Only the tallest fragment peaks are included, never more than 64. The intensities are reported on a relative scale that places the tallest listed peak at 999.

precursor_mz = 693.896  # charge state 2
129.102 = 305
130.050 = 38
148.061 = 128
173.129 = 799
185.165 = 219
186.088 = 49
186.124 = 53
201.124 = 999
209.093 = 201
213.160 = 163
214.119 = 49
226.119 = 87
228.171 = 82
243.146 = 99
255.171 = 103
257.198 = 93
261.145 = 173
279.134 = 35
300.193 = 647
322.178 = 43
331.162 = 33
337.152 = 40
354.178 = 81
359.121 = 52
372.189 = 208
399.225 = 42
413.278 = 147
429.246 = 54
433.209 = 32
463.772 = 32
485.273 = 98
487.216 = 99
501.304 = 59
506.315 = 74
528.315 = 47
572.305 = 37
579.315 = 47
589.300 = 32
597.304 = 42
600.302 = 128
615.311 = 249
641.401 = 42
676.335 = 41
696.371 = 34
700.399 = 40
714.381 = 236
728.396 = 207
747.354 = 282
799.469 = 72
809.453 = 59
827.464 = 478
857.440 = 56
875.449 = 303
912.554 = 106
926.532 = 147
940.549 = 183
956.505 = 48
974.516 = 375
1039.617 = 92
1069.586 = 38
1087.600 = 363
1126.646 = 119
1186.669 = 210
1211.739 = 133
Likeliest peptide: SLVIVKKGDGEIE (confidence 0.99)
Theoretical neutral mass: 1385.7766 Da
Share of listed intensity explained: 56%
Bonds covered: 7 of 12
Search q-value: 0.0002
Residues whose order the peaks leave open: S1-L2, K7-E11
Annotation:
148.061: y1 +E
261.145: y2 +I
747.354: y7
875.449: y8 +K
974.516: y9 +V
1087.600: y10 +I
1186.669: y11 +V
201.124: b2 +SL
300.193: b3 +V
413.278: b4 +I
1126.646: b11
130.050: y1-H2O
857.440: y8-H2O
956.505: y9-H2O
1069.586: y10-H2O
173.129: a2
185.165: internal LV-CO
186.124: internal KG
213.160: internal LV
228.171: internal VK
257.198: internal KK
359.121: internal GDGE
429.246: internal KKGD

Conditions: Species sampled: Caenorhabditis elegans. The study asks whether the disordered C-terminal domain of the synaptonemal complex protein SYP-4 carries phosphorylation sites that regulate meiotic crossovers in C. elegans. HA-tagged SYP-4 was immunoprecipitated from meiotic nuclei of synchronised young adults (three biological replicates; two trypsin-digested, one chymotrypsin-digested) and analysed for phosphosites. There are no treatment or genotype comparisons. The sample: strain: syp-4::ha(ie29); gfp::cosa-1(meIs8); genotype: HA-tagged SYP-4, GFP-tagged COSA-1; material: meiotic nuclei from germline; time: young adult (48 hours after L1); medium: peptone-enriched nematode growth medium with E. coli OP50; treatment: bait: anti-HA antibody (SYP-4::HA); extract: anti-HA immunoprecipitation, in-gel digestion. Cleavage enzyme: chymotrypsin.